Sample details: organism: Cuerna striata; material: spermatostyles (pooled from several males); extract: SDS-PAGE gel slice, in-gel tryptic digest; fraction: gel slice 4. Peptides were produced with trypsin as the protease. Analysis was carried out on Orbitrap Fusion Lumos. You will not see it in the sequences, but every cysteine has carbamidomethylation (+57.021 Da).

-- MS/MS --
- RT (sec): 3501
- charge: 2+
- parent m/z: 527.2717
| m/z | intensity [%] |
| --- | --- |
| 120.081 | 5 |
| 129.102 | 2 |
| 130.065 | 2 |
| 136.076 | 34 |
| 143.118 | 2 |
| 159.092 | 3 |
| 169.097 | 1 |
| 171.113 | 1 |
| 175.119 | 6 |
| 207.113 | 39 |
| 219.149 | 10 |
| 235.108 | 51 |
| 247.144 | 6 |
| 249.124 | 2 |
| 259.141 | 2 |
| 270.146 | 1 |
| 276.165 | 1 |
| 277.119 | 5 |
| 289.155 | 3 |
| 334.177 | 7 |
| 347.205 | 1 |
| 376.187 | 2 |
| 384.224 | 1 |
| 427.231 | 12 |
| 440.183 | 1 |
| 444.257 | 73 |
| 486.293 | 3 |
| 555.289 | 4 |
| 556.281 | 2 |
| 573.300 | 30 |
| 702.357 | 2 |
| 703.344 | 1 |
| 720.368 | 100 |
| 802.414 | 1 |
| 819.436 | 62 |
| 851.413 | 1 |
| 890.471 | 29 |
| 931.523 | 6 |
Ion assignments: 120.081 (Imm-F), 136.076 (Imm-Y), 143.118 (int(AV-CO)), 169.097 (int(PA)), 171.113 (int(AV)), 175.119 (y1+), 207.113 (a2+), 219.149 (int(VF-CO)), 235.108 (b2+), 247.144 (int(VF)), 249.124 (int(FE-CO)), 259.141 (y2-NH3+), 270.146 (int(PAT)), 276.165 (y2+), 277.119 (int(FE)), 334.177 (b3+), 347.205 (y3+), 376.187 (int(VFE)), 427.231 (y4-NH3+), 444.257 (y4+), 555.289 (y5-H2O+), 573.300 (y5+), 702.357 (y6-H2O+), 703.344 (y6-NH3+), 720.368 (y6+), 802.414 (y7-NH3+), 819.436 (y7+), 890.471 (y8+)
Assignment: YAVFEPATR
Confidence in the match: 99%
Mods: none
Molecular formula: C49H72N12O14
Monoisotopic mass: 1052.5291 Da
Error: -0.2 ppm
Intensity explained: 95%
Cleavages seen: 8 of 8
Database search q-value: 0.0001
Protein match: Isopropylmalate dehydrogenase-like domain-containing protein (g.25618, A0A1B6FWL3)
Observed mass: 1052.529 Da
Order not shown by the fragments: none